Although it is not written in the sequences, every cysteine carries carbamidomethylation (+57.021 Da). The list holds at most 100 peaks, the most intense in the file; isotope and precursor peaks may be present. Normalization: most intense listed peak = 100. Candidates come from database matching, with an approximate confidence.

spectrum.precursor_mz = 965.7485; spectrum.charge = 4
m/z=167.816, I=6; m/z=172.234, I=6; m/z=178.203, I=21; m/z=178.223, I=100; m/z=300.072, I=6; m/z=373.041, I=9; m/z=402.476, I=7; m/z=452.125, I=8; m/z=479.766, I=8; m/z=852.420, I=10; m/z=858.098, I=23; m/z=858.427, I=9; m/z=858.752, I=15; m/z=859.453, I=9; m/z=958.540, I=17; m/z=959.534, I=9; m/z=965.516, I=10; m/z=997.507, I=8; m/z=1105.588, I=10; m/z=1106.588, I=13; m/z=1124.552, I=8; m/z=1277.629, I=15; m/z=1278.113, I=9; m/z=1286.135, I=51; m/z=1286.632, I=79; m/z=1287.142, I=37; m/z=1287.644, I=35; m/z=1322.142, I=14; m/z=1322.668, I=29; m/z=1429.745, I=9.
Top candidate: TAELSPFIVFIAPTDQGTQTEALQQLQK(+114.04)DSEAIR
Match confidence: 60%
Observed mass: 3858.965 Da
What each peak is: 1429.745 -> y11+; 1286.135 -> y22++; 859.453 -> b8+; 958.540 -> b9+; 1105.588 -> b10+; 1277.629 -> y22-NH3++; 1106.588 -> b10+ isotope; 1286.632 -> y22++ isotope; 1287.142 -> y22++ 2nd isotope; 1287.644 -> y22++ 3rd isotope

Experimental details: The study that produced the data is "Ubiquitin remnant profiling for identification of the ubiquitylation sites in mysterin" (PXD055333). The sample originates from Homo sapiens. Conditions of this sample: strain: HEK293T; material: cells; genotype: mysterin wild type overexpression; extract: K-ε-GG ubiquitin remnant peptide enrichment. The proteins were cleaved with trypsin. Recorded with HCD fragmentation (instrument: Orbitrap Fusion Lumos).